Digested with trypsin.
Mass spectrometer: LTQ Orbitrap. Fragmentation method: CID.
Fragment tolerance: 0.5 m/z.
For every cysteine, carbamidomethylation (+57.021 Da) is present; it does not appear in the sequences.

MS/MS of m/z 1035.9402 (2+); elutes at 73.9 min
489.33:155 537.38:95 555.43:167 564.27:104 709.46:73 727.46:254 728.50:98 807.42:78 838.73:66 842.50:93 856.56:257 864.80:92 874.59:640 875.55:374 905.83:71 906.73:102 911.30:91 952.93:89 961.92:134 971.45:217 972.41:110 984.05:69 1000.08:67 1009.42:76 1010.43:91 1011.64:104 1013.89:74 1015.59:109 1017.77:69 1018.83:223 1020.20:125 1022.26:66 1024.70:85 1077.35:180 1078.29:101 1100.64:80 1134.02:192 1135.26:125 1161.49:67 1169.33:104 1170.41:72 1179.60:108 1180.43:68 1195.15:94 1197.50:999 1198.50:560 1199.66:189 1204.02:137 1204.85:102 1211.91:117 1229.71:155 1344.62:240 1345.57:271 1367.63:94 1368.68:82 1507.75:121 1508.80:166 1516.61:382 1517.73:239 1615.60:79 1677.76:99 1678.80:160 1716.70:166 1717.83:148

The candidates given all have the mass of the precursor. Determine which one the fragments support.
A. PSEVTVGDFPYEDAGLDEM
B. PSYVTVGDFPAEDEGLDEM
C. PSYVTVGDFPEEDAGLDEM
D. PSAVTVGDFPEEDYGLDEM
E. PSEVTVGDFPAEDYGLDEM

Option D.

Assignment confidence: 99%
Ions assigned:
564.27  y5
842.50  y7
971.45  y8
1197.50  y10
1516.61  y13
1615.60  y14
1716.70  y15
555.43  b6
874.59  b9
1100.64  b11
1229.71  b12
1507.75  b14
1677.76  b16
489.33  y4-H2O
1179.60  y10-H2O
537.38  b6-H2O
856.56  b9-H2O
727.46  b8 or y6
1344.62  y11 or b13
875.55  b9+i
972.41  y8+i
1180.43  y10-H2O+i
1198.50  y10+i
1517.73  y13+i
1717.83  y15+i